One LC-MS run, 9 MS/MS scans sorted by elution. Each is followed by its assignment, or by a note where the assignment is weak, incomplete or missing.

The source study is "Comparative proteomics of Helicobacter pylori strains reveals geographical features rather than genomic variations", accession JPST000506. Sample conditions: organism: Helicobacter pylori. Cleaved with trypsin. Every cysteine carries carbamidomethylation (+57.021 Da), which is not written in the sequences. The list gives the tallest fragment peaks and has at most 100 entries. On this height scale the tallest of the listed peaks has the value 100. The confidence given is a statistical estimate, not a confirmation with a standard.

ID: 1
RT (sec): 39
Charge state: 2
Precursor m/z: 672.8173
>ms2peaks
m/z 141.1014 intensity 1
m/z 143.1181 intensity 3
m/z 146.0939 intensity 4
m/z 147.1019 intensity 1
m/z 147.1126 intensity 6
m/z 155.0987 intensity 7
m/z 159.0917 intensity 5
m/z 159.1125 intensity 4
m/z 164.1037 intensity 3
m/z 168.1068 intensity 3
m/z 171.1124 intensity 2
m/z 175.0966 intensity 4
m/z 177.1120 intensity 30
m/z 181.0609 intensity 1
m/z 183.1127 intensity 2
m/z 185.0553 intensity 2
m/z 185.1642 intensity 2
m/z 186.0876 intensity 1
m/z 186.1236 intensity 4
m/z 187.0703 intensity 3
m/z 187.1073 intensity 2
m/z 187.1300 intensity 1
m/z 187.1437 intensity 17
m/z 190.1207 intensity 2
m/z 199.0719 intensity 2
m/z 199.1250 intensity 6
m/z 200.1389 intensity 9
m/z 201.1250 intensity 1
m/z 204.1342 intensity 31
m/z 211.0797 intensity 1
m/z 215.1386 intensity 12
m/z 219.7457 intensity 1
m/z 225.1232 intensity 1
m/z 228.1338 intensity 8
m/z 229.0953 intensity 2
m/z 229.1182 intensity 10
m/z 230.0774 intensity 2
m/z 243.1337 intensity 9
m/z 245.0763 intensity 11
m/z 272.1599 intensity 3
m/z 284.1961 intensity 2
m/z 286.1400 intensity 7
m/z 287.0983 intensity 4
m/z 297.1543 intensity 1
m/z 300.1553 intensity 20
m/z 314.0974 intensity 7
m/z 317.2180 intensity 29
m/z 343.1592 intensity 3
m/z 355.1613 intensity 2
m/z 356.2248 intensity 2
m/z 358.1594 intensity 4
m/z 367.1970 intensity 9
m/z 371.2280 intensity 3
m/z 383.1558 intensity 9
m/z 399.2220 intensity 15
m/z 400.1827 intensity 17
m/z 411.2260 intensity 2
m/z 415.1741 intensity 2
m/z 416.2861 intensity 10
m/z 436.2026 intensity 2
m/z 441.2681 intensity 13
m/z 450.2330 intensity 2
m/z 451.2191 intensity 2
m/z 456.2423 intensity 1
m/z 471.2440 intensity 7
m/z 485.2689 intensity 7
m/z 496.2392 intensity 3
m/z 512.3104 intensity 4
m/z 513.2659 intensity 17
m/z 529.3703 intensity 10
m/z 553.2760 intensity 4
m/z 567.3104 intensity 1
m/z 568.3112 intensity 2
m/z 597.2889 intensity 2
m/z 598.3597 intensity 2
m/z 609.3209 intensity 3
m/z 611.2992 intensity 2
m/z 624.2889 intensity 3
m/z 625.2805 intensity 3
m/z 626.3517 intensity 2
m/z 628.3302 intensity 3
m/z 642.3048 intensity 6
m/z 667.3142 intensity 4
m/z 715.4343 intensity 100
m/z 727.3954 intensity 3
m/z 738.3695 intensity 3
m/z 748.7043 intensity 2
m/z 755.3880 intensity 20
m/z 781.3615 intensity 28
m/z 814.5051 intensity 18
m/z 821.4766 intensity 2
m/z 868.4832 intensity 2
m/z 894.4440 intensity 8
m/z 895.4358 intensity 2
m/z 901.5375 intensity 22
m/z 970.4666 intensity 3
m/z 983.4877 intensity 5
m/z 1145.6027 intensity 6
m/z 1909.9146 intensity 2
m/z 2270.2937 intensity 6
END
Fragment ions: -
Ranking: no reliable match

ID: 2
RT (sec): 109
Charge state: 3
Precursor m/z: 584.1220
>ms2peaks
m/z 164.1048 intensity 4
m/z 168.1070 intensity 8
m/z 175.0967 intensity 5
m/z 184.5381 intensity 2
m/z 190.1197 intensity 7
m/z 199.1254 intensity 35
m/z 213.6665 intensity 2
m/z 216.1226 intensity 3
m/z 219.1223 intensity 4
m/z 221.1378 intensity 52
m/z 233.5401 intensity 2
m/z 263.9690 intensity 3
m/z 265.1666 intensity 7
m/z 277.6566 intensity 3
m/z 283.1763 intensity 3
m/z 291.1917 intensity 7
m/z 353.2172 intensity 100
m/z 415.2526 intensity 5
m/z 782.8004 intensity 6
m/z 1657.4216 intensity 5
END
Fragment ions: -
Ranking: none found

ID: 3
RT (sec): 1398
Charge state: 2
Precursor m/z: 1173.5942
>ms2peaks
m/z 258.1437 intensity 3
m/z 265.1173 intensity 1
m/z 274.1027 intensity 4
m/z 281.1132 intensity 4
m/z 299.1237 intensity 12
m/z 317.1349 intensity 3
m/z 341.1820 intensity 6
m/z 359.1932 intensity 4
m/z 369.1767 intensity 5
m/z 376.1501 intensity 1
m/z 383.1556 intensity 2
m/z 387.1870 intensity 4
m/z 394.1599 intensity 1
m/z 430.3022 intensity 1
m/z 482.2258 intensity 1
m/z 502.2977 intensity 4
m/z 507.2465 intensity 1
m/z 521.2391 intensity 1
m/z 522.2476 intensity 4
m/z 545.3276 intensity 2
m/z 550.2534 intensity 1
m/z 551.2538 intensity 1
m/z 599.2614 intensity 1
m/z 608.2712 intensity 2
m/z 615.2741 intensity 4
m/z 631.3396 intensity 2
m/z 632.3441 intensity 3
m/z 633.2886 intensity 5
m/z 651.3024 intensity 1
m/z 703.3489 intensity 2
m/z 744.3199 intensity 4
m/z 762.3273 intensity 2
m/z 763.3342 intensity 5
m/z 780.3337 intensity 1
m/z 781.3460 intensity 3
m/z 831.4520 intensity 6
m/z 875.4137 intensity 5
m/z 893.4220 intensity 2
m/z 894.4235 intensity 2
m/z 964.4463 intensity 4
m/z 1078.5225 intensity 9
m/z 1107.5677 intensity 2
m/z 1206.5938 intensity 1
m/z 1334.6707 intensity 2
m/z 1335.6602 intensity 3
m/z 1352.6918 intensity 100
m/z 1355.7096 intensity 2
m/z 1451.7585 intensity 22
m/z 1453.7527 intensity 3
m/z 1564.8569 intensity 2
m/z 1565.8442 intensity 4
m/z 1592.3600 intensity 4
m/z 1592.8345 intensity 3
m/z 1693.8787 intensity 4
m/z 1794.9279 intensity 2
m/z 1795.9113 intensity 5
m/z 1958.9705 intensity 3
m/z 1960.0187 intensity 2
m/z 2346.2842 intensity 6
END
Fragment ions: 599.26 b5 | 632.34 y5-H2O | 875.41 y7-H2O | 893.42 y7 | 894.42 y7 13C | 1107.57 y19-H2O^2 | 1453.75 b13
Ranking: {"NQNIEQVSQNKGLNEFERAK": 0.60, "something unlisted": 0.40}
Likely co-fragmented peptide: ESGIYTEIVPFFESIENIQK/2 at m/z 1172.09, with 274.10 b3 | 387.19 b4 | 502.30 y4 | 550.25 b5 | 631.34 y5 | 651.30 b6 | 780.33 b7 | 831.45 y7

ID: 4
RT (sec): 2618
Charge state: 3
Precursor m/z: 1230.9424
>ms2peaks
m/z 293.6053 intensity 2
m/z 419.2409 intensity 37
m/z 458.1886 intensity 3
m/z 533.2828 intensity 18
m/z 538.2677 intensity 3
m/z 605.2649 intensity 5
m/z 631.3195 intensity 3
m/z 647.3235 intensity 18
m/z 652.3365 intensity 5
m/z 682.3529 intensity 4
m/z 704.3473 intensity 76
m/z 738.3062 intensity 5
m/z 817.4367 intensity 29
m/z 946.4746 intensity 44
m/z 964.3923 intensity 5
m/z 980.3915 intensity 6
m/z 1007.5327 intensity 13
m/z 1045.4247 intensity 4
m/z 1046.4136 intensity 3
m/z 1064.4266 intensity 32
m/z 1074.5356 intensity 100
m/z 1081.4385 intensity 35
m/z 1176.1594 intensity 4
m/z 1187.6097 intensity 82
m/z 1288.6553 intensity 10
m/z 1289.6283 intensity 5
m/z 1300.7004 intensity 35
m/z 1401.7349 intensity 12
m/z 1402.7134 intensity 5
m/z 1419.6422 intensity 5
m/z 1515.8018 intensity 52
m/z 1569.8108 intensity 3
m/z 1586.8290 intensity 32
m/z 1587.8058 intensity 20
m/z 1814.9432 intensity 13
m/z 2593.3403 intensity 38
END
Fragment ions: -
Ranking: no peptide assigned

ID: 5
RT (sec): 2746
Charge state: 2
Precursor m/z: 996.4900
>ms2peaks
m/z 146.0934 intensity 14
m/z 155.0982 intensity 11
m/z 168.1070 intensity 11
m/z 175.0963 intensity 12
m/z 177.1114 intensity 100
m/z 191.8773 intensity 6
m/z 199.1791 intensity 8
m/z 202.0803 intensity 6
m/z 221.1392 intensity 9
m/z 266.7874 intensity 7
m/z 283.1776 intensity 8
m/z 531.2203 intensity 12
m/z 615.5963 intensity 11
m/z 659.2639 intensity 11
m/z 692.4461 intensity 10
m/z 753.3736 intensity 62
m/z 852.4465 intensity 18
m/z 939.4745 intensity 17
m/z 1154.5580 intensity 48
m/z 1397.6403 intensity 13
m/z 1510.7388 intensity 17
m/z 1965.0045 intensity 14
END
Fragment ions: -
Ranking: unknown

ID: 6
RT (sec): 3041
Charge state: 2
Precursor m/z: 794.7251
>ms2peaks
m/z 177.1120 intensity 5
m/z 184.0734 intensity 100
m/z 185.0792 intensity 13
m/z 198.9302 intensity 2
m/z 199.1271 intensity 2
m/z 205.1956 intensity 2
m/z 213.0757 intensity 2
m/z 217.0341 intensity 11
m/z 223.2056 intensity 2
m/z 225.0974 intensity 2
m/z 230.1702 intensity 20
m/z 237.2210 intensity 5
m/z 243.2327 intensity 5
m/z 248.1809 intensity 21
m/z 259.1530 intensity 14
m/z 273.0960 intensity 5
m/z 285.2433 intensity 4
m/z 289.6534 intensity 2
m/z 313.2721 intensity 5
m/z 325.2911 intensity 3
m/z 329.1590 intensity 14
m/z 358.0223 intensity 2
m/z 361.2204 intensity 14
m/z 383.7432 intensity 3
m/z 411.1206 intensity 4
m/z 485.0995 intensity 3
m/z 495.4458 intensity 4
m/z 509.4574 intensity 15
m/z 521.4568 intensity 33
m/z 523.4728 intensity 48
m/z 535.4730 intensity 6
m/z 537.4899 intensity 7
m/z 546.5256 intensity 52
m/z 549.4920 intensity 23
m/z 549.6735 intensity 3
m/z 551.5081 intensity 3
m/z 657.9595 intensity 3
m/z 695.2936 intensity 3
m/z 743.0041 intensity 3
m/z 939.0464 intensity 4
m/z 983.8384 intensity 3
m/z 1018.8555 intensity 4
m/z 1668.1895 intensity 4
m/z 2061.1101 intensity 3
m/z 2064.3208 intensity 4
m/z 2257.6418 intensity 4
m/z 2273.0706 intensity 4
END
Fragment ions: -
Ranking: none found

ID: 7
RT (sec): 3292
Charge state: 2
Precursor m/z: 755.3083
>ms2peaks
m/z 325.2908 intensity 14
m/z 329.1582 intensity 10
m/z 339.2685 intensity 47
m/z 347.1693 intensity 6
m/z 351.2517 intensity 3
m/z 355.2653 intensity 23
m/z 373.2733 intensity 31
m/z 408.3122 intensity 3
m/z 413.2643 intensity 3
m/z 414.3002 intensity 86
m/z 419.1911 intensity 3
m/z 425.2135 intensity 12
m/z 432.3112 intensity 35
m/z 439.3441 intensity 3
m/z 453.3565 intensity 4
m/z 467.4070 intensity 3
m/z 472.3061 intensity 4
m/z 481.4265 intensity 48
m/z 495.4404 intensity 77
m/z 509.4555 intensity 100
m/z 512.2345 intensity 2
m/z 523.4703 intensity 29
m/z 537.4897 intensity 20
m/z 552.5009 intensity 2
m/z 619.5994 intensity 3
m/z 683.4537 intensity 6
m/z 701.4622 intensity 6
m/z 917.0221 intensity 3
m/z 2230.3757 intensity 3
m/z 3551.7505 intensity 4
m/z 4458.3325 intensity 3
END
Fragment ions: -
Ranking: unidentified

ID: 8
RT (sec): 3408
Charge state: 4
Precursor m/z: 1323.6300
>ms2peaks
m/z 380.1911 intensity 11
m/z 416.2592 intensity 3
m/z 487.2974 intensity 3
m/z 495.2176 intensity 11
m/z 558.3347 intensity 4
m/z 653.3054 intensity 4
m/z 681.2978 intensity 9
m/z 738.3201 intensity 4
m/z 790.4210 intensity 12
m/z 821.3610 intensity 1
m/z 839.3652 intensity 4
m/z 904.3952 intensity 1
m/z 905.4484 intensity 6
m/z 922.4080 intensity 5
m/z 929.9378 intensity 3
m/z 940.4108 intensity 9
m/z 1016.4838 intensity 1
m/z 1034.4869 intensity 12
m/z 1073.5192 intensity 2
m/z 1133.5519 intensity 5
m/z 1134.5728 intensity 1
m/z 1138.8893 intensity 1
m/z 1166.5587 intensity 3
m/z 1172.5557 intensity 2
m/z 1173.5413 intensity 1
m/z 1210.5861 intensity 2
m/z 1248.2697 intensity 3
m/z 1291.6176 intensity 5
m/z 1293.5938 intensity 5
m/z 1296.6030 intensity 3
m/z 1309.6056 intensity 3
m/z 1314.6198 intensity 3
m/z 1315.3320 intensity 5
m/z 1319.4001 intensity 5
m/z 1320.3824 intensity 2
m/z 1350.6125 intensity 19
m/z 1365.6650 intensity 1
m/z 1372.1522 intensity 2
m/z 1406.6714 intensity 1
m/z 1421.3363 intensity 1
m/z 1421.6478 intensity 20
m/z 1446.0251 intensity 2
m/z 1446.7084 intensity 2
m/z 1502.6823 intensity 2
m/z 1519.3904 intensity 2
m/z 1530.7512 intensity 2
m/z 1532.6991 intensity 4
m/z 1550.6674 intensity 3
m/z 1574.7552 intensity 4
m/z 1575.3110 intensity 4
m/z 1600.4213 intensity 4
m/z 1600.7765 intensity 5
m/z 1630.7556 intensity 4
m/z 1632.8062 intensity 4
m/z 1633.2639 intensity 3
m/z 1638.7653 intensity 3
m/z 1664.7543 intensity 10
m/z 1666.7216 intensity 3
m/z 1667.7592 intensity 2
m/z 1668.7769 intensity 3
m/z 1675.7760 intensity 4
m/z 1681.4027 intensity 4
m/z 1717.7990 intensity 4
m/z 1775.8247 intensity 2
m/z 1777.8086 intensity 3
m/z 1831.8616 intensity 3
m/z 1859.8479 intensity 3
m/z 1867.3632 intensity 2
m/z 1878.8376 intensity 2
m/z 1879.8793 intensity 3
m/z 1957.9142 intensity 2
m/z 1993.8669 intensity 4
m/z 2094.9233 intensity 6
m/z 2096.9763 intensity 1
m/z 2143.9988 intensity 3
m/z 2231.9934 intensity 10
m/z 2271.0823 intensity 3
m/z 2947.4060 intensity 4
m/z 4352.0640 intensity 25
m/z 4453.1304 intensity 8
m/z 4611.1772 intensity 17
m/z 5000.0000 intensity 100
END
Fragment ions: -
Ranking: no peptide assigned

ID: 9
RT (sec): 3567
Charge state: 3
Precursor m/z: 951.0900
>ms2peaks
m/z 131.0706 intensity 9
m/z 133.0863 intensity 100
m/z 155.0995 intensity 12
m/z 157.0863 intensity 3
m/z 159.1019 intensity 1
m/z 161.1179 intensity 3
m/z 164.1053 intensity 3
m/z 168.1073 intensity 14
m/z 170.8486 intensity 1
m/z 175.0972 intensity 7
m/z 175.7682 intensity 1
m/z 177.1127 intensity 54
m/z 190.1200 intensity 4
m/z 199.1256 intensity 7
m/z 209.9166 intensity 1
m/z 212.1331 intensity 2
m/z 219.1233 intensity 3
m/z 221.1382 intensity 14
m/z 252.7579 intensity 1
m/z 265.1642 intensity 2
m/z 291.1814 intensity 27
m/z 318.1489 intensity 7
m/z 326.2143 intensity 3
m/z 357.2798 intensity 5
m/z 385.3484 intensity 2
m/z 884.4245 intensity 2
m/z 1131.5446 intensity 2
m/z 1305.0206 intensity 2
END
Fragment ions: -
Ranking: no peptide assigned